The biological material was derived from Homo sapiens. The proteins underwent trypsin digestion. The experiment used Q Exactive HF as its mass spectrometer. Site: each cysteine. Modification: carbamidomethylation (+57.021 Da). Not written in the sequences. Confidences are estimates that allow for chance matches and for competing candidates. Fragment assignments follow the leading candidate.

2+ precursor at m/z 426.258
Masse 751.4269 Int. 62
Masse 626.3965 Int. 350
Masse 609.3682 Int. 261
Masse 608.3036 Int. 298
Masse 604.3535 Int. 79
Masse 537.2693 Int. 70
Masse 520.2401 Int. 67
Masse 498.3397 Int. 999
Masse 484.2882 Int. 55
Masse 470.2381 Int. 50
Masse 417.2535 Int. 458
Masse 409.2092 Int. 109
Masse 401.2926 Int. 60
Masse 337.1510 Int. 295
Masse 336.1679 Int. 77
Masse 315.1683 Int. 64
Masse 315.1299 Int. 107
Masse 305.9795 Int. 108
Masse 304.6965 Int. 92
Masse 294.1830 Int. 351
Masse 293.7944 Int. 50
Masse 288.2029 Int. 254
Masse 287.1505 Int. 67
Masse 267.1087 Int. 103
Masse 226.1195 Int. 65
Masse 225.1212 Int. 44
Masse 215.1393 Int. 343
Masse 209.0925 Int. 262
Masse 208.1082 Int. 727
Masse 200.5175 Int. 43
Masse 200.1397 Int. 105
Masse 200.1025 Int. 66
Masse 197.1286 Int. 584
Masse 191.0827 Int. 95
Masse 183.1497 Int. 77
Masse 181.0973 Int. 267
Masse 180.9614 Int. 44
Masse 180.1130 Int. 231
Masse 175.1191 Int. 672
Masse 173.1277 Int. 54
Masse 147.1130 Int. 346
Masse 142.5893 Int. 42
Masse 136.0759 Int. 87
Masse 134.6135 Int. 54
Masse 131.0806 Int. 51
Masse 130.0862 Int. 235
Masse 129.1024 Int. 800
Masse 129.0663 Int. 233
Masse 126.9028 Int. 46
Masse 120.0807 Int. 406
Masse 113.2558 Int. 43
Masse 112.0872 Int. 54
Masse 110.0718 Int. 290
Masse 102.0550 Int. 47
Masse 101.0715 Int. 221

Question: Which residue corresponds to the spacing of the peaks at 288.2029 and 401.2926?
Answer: A difference of 113.0897 is observed; it matches leucine or isoleucine (L/I), residue mass 113.0841.

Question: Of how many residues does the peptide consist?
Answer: 7 residues in total.

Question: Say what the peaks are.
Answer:
175.1191 y1
288.2029 y2
401.2926 y3
498.3397 y4
626.3965 y5
226.1195 b2
609.3682 y5-NH3
208.1082 b2-H2O
209.0925 b2-NH3
336.1679 b3-H2O
337.1510 b3-NH3
101.0715 a1
417.2535 p-H2O(2+)
112.0872 imm. R-NH3

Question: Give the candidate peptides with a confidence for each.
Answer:
* QPQPLLR (prob. 0.99)

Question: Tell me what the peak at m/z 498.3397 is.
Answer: m/z 498.3397 is y4: the last 4 residues (PLLR), charge 1+.

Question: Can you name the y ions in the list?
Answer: y1, y2, y3, y4 and y5.

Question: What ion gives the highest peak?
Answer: m/z 498.3397 represents y4, namely the last 4 residues (PLLR), charge 1+.